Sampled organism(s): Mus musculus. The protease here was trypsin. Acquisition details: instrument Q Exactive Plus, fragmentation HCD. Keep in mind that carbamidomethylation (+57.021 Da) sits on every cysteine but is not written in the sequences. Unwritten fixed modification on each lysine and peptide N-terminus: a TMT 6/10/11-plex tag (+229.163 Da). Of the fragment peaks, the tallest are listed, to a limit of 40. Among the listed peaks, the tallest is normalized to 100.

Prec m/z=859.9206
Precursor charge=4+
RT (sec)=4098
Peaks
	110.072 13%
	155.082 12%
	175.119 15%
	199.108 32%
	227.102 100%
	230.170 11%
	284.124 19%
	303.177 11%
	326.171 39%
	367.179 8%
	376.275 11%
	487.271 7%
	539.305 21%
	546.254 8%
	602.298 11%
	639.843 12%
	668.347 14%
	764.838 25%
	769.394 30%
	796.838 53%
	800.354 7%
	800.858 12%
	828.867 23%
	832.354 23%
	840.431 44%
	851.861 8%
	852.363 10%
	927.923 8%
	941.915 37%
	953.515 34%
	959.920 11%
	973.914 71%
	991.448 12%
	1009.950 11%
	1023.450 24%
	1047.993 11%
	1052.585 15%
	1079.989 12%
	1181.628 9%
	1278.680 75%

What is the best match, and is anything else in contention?
GAEDRDAM(+15.99)EQEDAGPEVLPEVLATEHVGAR (high)

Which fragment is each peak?
imm H = 110.072 | internal-GP = 155.082 | y(1) = 175.119 | internal-PE-CO = 199.108 | internal-PE = 227.102 | whole tag = 230.170 | internal-GPE = 284.124 | y(3) = 303.177 | internal-PEV = 326.171 | b(3) = 487.271 | y(5) = 539.305 | b(8)++ = 546.254 | b(4) = 602.298 | y(12)++ = 639.843 | y(6) = 668.347 | y(7) = 769.394 | b(12)++ = 796.838 | b(13)++ = 832.354 | y(8) = 840.431 | b(14)-H2O++ = 851.861 | b(14)-H2O++ M+1 = 852.363 | y(9) = 953.515 | b(16)++ = 973.914 | b(17)++ = 1023.450 | y(10) = 1052.585 | b(18)++ = 1079.989 | y(11) = 1181.628 | y(12) = 1278.680

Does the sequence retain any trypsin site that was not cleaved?
The peptide has 1, after R5.

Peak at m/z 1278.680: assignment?
mz=1278.680; ion=y(12); description=the last 12 residues (PEVLATEHVGAR), charge 1+

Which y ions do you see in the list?
y1, y3, y5, y6, y7, y8, y9, y10, y11 and y12.

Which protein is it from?
Zinc finger E-box-binding homeobox 1 (Zeb1, Q64318), residues 967 to 996.